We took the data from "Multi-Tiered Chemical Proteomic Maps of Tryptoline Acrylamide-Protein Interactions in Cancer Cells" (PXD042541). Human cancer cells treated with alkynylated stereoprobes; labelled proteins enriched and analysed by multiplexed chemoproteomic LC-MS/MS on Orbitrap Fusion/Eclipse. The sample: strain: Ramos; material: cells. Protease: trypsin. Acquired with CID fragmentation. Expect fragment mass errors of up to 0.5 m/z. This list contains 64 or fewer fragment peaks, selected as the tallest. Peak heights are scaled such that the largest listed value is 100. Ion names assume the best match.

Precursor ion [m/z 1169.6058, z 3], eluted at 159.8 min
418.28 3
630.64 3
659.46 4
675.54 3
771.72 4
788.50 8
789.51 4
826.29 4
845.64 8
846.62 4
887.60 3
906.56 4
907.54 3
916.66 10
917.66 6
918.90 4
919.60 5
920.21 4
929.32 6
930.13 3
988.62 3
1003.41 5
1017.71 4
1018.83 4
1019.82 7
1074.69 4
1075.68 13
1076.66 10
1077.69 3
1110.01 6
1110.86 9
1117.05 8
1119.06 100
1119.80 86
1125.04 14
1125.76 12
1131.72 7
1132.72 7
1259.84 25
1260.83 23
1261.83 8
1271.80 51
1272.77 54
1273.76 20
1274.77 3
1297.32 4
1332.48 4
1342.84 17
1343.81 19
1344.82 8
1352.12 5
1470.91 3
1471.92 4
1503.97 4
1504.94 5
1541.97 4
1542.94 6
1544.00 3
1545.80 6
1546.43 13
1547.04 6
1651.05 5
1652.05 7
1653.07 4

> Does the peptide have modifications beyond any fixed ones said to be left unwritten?
Yes. Reportable: a TMTpro tag on the N-terminus.

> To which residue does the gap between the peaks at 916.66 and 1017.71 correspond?
The peaks are 101.05 apart, matching threonine (T) with residue mass 101.05.

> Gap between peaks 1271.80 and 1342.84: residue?
A gap of 71.04 fits alanine (A), residue mass 71.04.

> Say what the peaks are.
418.28 → y3
659.46 → y5
675.54 → b3
771.72 → y14^2
788.50 → y6
789.51 → y6 isotope
845.64 → b5
846.62 → b5 isotope
887.60 → y7
916.66 → b6
917.66 → b6 isotope
929.32 → y16^2
988.62 → y8
1017.71 → b7
1075.68 → y9
1076.66 → y9 isotope
1119.06 → b17^2
1125.04 → y19^2
1131.72 → b8
1259.84 → b9
1260.83 → b9 isotope
1271.80 → y11
1342.84 → y12
1470.91 → y13
1503.97 → b11
1504.94 → b11 isotope
1541.97 → y14
1651.05 → b12

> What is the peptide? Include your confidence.
[TMTpro]-ELQGLATNQPFFWEAQAPVSTVEQLDQR
P(correct): 0.99

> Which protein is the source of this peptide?
Probable ATP-dependent RNA helicase DDX49 (DDX49, Q9Y6V7), residues 195 to 222.

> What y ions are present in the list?
y3, y5, y6, y7, y8, y9, y11, y12, y13, y14, y16 and y19.

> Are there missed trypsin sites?
It has none.

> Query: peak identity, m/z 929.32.
What appears at m/z 929.32 is y16^2, namely the last 16 residues (WEAQAPVSTVEQLDQR), charge 2+.